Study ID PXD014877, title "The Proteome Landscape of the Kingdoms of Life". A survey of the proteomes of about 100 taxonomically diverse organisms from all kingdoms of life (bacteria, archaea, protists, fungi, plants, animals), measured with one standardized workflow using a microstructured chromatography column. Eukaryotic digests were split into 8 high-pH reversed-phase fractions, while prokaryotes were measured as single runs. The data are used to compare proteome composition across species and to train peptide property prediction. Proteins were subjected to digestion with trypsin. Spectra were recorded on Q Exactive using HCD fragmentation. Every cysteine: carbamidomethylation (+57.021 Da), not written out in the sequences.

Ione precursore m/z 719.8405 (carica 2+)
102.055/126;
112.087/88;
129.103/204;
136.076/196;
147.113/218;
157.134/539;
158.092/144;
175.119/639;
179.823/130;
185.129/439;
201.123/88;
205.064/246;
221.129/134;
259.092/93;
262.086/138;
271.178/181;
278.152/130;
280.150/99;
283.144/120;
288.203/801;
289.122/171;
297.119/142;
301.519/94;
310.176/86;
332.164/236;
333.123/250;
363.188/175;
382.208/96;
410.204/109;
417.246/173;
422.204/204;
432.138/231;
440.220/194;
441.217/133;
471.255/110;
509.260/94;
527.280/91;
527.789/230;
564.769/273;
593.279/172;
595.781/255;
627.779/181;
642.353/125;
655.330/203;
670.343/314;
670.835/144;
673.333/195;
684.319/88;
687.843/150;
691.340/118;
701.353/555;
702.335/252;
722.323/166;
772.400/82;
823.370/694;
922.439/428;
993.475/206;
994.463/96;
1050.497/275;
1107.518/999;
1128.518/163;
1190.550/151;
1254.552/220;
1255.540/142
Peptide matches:
#1 AIM(ox)GGAVTETESEK | confident, 99%
Formula: C58H99N15O25S; Calculated mass: 1437.6657 Da; Precursor mass error: +0.5 ppm; Cleavages seen: 11 of 13; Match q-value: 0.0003; From protein: Leucine zipper protein 1 (LUZP1, A0A8V0YPS1); Protein positions: 788-801; Species: Gallus gallus
Assigned peaks:
102.055/126 "imm. E";
112.087/88 "unknown";
129.103/204 "y1-H2O";
136.076/196 "unknown";
147.113/218 "y1";
157.134/539 "a2";
158.092/144 "unknown";
175.119/639 "unknown";
179.823/130 "unknown";
185.129/439 "b2";
201.123/88 "unknown";
205.064/246 "unknown";
221.129/134 "unknown";
259.092/93 "unknown";
262.086/138 "internal M(ox)GG";
271.178/181 "unknown";
278.152/130 "unknown";
280.150/99 "unknown";
283.144/120 "unknown";
288.203/801 "unknown";
289.122/171 "unknown";
297.119/142 "unknown";
301.519/94 "unknown";
310.176/86 "unknown";
332.164/236 "b3";
333.123/250 "internal M(ox)GGA";
363.188/175 "y3";
382.208/96 "b5-CH4SO";
410.204/109 "unknown";
417.246/173 "unknown";
422.204/204 "unknown";
432.138/231 "unknown";
440.220/194 "unknown";
441.217/133 "unknown";
471.255/110 "unknown";
509.260/94 "unknown";
527.280/91 "unknown";
527.789/230 "unknown";
564.769/273 "unknown";
593.279/172 "y5";
595.781/255 "y12-CH4SO^2+";
627.779/181 "y12^2+";
642.353/125 "unknown";
655.330/203 "unknown";
670.343/314 "unknown";
670.835/144 "unknown";
673.333/195 "unknown";
684.319/88 "y13^2+";
687.843/150 "precursor-CH4SO^2+";
691.340/118 "unknown";
701.353/555 "unknown";
702.335/252 "unknown";
722.323/166 "y6";
772.400/82 "unknown";
823.370/694 "y7";
922.439/428 "y8";
993.475/206 "y9";
994.463/96 "unknown";
1050.497/275 "y10";
1107.518/999 "y11";
1128.518/163 "unknown";
1190.550/151 "y12-CH4SO";
1254.552/220 "y12";
1255.540/142 "unknown"